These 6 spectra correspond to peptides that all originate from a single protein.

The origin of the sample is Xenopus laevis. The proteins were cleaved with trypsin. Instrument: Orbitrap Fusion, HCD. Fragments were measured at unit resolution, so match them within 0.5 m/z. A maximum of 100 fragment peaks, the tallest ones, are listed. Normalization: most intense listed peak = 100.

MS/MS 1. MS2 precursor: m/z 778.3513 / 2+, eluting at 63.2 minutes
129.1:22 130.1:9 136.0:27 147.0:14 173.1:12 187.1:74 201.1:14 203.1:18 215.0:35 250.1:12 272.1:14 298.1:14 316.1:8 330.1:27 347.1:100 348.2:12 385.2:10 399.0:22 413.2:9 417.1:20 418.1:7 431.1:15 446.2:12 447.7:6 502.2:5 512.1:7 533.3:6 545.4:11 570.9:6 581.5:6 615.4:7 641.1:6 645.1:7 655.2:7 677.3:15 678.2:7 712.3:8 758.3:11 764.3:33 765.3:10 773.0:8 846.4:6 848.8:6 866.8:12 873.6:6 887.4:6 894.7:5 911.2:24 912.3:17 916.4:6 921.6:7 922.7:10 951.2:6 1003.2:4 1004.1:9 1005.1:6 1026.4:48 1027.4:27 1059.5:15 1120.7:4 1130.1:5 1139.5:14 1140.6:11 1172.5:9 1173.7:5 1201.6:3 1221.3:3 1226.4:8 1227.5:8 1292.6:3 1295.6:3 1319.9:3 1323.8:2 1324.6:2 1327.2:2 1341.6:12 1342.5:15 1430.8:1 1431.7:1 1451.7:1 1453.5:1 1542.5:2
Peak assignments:
147.0 → y1 +K
250.1 → y2 +C
347.1 → y3 +P
446.2 → y4 +V
533.3 → y5 +S
677.3 → y7 +GS
764.3 → y8 +S
911.2 → y9 +F
1026.4 → y10 +D
1139.5 → y11 +L
1226.4 → y12 +S
1341.6 → y13 +D
215.0 → b2 +DV
417.1 → b4 +DS
645.1 → b6 +LD
129.1 → y1-H2O
399.0 → b4-H2O
512.1 → b5-H2O
187.1 → a2
502.2 → a5
330.1 → b3 or y3-NH3
418.1 → b4 13C
678.2 → y7 13C
765.3 → y8 13C
912.3 → y9 13C
1027.4 → y10 13C
1140.6 → y11 13C
First choice: DVDSLDFSGSSVPCK
Probability: 0.99

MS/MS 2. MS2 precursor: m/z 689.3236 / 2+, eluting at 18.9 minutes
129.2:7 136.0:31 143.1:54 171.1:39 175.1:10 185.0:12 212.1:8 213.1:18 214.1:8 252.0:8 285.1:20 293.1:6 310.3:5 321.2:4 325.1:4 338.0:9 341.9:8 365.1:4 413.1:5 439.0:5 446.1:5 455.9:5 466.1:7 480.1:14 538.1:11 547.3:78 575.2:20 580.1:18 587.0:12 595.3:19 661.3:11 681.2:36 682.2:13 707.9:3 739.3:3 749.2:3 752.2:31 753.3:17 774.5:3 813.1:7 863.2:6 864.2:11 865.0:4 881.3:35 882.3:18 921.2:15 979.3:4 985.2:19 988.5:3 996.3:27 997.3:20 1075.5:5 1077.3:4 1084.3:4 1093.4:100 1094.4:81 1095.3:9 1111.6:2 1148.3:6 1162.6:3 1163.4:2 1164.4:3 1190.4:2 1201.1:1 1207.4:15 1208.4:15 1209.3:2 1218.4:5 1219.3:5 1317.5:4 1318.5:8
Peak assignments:
175.1 → y1 +R
338.0 → y2 +Y
466.1 → y3 +Q
580.1 → y4 +N
681.2 → y5 +T
752.2 → y6 +A
881.3 → y7 +E
996.3 → y8 +D
1093.4 → y9 +P
547.3 → y9²⁺
1207.4 → y10 +N
171.1 → b2 +AV
285.1 → b3 +N
321.2 → y2-NH3
863.2 → y7-H2O
864.2 → y7-NH3
979.3 → y8-NH3
1075.5 → y9-H2O
538.1 → y9-H2O²⁺
1190.4 → y10-NH3
595.3 → y10-H2O²⁺
365.1 → b4-NH3
480.1 → b5-NH3
143.1 → a2
136.0 → immonium Y
682.2 → y5 13C
753.3 → y6 13C
882.3 → y7 13C
997.3 → y8 13C
1094.4 → y9 13C
1208.4 → y10 13C
First choice: AVNPDEATNQYR
Probability: 0.99

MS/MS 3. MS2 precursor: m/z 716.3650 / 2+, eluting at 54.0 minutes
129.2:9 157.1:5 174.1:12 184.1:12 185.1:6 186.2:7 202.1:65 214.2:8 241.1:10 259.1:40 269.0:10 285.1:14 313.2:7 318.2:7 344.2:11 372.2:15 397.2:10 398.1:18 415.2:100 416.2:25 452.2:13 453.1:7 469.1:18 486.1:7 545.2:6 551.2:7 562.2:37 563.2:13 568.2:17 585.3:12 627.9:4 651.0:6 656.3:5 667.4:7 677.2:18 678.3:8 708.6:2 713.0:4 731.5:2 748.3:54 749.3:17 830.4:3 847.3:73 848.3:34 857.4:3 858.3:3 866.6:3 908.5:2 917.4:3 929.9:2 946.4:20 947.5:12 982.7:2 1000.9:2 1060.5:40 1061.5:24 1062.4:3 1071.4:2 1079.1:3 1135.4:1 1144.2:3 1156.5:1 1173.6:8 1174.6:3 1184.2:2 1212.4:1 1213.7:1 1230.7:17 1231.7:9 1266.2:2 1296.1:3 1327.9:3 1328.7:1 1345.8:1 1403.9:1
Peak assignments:
318.2 → y3 +GNK
415.2 → y4 +P
562.2 → y5 +F
677.2 → y6 +D
748.3 → y7 +A
847.3 → y8 +V
946.4 → y9 +V
1060.5 → y10 +N
1173.6 → y11 +L
1230.7 → y12 +G
202.1 → b2 +NS
259.1 → b3 +G
372.2 → b4 +L
486.1 → b5 +N
585.3 → b6 +V
129.2 → y1-H2O
397.2 → y4-H2O
398.1 → y4-NH3
545.2 → y5-NH3
830.4 → y8-NH3
184.1 → b2-H2O
241.1 → b3-H2O
469.1 → b5-NH3
568.2 → b6-NH3
667.4 → b7-NH3
174.1 → a2
344.2 → a4
656.3 → a7
416.2 → y4 13C
563.2 → y5 13C
678.3 → y6 13C
749.3 → y7 13C
848.3 → y8 13C
947.5 → y9 13C
1061.5 → y10 13C
1174.6 → y11 13C
1231.7 → y12 13C
First choice: NSGLNVVADFPGNK
Probability: 0.99

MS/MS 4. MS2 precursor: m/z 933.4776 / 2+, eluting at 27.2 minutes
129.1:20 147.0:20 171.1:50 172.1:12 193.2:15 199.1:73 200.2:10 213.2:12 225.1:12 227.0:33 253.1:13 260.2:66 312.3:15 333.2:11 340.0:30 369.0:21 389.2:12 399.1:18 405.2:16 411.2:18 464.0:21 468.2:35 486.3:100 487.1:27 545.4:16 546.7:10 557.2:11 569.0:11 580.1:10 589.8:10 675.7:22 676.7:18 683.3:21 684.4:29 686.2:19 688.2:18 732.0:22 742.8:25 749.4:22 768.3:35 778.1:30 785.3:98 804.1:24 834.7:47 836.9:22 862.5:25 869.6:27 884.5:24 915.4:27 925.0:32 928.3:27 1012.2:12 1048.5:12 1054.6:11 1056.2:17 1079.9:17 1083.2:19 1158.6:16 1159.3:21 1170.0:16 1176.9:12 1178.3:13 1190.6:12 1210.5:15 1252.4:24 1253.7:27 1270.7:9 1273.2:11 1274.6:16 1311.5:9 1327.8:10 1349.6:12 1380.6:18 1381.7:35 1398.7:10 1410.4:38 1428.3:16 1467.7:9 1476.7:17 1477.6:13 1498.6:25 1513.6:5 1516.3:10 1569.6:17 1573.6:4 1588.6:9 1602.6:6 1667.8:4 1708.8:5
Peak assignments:
147.0 → y1 +K
260.2 → y2 +L
389.2 → y3 +E
486.3 → y4 +P
1158.6 → y9
1410.4 → y11 +HD
749.4 → y12²⁺ +S
785.3 → y13²⁺ +A
1667.8 → y14 +V
834.7 → y14²⁺
199.1 → b2 +VV
369.0 → b4 +VA
545.4 → b10²⁺
1252.4 → b11 +Y
1380.6 → b12 +K
129.1 → y1-H2O
468.2 → y4-H2O
1588.6 → b14-H2O
171.1 → a2
First choice: VVVASHDSYMYKPELK
Probability: 0.99

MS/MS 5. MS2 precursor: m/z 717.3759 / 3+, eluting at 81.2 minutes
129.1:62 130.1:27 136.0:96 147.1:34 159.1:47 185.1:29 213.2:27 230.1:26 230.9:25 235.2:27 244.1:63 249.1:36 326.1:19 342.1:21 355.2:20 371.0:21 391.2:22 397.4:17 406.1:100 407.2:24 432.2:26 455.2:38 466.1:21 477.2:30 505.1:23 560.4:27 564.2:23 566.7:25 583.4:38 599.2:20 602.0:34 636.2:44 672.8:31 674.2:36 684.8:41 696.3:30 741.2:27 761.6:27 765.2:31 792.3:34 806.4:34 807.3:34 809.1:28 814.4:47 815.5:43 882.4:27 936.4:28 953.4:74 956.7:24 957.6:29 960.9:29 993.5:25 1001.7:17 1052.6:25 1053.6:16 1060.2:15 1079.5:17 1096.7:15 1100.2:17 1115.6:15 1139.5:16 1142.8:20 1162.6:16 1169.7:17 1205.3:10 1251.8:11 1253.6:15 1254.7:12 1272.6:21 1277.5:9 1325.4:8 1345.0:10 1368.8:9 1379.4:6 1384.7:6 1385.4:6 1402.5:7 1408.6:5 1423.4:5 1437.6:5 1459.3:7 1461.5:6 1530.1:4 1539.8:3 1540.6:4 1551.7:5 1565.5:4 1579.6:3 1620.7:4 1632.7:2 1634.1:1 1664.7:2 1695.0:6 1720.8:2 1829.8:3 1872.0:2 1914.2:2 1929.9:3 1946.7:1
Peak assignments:
147.1 → y1 +K
244.1 → y2 +P
455.2 → y4 +PN
583.4 → y5 +K
696.3 → y6 +L
882.4 → y7 +W
953.4 → y8 +A
477.2 → y8²⁺
1052.6 → y9 +V
1139.5 → y10 +S
1253.6 → y11 +N
684.8 → y12²⁺ +N
741.2 → y13²⁺ +L
814.4 → y14²⁺ +F
599.2 → b10²⁺
129.1 → y1-H2O
406.1 → b3-H2O
505.1 → b4-H2O
1437.6 → b12-NH3
249.1 → a2
993.5 → b17-H2O²⁺ or b8-H2O
159.1 → immonium W
407.2 → b3-H2O 13C
1053.6 → y9 13C
1254.7 → y11 13C
First choice: EFM[Oxidation]VFLNNSVAWLKPNPK
Probability: 0.99

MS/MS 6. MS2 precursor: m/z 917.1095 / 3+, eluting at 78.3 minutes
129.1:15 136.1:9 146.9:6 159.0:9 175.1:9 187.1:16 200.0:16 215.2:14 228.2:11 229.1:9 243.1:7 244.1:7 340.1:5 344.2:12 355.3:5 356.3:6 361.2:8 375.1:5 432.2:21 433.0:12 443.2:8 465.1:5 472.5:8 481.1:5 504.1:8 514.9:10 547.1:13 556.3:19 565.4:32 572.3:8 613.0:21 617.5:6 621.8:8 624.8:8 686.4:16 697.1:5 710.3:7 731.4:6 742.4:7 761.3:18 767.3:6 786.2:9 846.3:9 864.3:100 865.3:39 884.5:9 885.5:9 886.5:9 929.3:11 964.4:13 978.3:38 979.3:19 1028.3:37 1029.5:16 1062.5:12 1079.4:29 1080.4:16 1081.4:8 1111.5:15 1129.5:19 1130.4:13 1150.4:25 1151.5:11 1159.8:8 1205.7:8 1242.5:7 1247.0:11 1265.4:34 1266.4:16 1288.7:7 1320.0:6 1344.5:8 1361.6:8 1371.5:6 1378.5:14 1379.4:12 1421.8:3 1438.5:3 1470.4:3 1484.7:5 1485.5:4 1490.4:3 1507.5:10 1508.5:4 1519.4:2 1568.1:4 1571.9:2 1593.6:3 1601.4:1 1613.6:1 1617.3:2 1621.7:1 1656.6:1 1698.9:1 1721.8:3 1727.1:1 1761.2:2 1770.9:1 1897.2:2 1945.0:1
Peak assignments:
175.1 → y1 +R
361.2 → y2 +W
432.2 → y3 +A
547.1 → y4 +D
710.3 → y5 +Y
767.3 → y6 +G
864.3 → y7 +P
978.3 → y8 +N
1079.4 → y9 +T
1150.4 → y10 +A
1265.4 → y11 +D
1378.5 → y12 +I
1507.5 → y13 +E
1721.8 → y15 +TI
228.2 → b2 +NI
375.1 → b3 +M[Oxidation]
504.1 → b4 +E
761.3 → b6 +KE
929.3 → b8 +PA
465.1 → b8²⁺
1028.3 → b9 +V
514.9 → b9²⁺
1129.5 → b10 +T
565.4 → b10²⁺
1242.5 → b11 +I
621.8 → b11²⁺
1371.5 → b12 +E
686.4 → b12²⁺
1484.7 → b13 +I
1159.8 → b21²⁺
846.3 → y7-H2O
1361.6 → y12-NH3
1111.5 → b10-H2O
200.0 → a2
136.1 → immonium Y
159.0 → immonium W
865.3 → y7 13C
979.3 → y8 13C
1029.5 → b9 13C
1080.4 → y9 13C
1130.4 → b10 13C
1151.5 → y10 13C
1266.4 → y11 13C
1379.4 → y12 13C
1508.5 → y13 13C
First choice: NIM[Oxidation]EKEPAVTIEIDATNPGYDAWR
Probability: 0.99

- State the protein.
  TRPM8 channel-associated factor homolog (LOC108711268, A0A1L8GZZ1).

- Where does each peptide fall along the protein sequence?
  DVDSLDFSGSSVPCK (13-27), EFMVFLNNSVAWLKPNPK (71-88), VVVASHDSYMYKPELK (263-278), NSGLNVVADFPGNK (364-377), AVNPDEATNQYR (398-409), NIMEKEPAVTIEIDATNPGYDAWR (506-529).

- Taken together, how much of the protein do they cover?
  That is 99 of 904 residues, so 11%.